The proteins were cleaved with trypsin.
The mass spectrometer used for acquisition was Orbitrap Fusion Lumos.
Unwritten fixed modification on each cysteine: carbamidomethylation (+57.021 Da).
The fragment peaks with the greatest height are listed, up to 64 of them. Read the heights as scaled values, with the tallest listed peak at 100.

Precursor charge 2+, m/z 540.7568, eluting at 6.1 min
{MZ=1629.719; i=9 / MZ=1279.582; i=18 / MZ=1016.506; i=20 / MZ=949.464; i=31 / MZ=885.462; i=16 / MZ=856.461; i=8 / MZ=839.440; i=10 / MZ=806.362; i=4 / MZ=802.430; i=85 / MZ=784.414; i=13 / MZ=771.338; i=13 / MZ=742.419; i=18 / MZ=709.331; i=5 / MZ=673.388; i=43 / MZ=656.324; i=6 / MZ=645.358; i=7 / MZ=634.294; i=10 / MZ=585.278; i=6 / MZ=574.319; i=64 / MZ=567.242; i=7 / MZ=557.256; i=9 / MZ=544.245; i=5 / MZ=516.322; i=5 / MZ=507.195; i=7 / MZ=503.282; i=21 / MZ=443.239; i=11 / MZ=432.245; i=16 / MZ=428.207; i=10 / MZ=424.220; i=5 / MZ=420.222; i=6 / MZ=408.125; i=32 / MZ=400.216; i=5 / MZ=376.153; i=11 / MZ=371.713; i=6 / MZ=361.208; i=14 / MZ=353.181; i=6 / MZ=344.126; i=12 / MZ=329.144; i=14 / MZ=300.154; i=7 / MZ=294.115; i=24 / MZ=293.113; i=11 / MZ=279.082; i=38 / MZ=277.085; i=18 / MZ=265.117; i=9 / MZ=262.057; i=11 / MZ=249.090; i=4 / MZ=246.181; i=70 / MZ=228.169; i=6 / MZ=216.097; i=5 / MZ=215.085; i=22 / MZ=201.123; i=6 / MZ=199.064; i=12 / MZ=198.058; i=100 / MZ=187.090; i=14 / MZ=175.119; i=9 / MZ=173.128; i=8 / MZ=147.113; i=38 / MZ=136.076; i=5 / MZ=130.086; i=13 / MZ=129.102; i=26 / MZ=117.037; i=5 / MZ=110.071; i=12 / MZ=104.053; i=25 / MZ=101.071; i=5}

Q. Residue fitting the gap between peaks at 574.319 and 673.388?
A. The gap amounts to 99.069; the matching residue is valine (V) at residue mass 99.068.

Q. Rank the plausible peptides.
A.
* MM(+15.99)EVAAADVK, probability 95%

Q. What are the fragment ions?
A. 147.113 -> y1; 246.181 -> y2; 361.208 -> y3; 432.245 -> y4; 503.282 -> y5; 574.319 -> y6; 673.388 -> y7; 802.430 -> y8; 949.464 -> y9; 279.082 -> b2; 408.125 -> b3; 507.195 -> b4; 129.102 -> y1-H2O; 130.086 -> y1-NH3; 228.169 -> y2-H2O; 784.414 -> y8-H2O; 885.462 -> y9-CH4SO; 215.085 -> b2-CH4SO; 344.126 -> b3-CH4SO; 771.338 -> b8-CH4SO; 249.090 -> int(M(+15.99)E-CO); 277.085 -> int(M(+15.99)E); 300.154 -> int(EVA); 329.144 -> int(AAAD); 376.153 -> int(M(+15.99)EV); 104.053 -> Imm-M

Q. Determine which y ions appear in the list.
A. y1, y2, y3, y4, y5, y6, y7, y8 and y9.

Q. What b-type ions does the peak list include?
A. b2, b3 and b4.

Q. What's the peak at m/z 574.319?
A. Assignment for m/z 574.319: y6, i.e. the last 6 residues (AAADVK), charge 1+.